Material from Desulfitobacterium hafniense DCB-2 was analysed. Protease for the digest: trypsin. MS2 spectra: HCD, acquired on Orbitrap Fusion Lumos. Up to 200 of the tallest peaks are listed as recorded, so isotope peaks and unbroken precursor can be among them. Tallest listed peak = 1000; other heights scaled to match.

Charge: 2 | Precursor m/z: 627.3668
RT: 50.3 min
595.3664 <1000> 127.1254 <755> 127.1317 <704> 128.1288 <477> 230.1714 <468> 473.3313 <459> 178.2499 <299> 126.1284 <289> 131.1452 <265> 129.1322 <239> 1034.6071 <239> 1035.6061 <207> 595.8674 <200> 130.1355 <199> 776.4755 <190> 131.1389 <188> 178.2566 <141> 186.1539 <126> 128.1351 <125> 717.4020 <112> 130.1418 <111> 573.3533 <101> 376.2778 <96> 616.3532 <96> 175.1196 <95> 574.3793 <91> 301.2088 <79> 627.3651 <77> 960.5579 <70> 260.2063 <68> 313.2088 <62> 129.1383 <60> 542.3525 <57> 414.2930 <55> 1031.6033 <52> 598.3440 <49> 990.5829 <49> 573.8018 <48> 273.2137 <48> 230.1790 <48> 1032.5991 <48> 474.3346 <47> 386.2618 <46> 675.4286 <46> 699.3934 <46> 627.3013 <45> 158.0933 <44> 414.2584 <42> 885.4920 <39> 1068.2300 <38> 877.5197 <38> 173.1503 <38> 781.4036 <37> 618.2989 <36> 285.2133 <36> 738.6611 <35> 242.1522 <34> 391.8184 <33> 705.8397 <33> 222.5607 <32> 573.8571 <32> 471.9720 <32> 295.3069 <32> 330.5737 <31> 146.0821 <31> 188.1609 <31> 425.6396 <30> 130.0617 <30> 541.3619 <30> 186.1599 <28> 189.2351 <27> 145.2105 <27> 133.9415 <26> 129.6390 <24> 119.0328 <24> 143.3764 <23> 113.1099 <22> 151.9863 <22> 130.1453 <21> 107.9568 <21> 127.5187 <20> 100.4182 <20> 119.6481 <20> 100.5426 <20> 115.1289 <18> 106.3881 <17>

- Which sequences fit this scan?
  (+229.16)-M(+15.99)TTTTPK(+229.16), probability 0.99

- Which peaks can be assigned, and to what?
  376.2778,y1
473.3313,y2
574.3793,y3
675.4286,y4
776.4755,y5
877.5197,y6
781.4036,b5
414.2584,b2-CH4SO
616.3532,b4-CH4SO
717.4020,b5-CH4SO
595.3664,p-CH4SO++
627.3651,p++
230.1714,tag ion
126.1284,reporter ion
127.1254,reporter ion
127.1317,reporter ion
128.1288,reporter ion
128.1351,reporter ion
129.1322,reporter ion
129.1383,reporter ion
130.1355,reporter ion
130.1418,reporter ion
130.1453,reporter ion
131.1389,reporter ion
131.1452,reporter ion
474.3346,y2 iso1
595.8674,p-CH4SO++ iso1

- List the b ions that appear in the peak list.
  b5.

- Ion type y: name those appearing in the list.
  y1, y2, y3, y4, y5 and y6.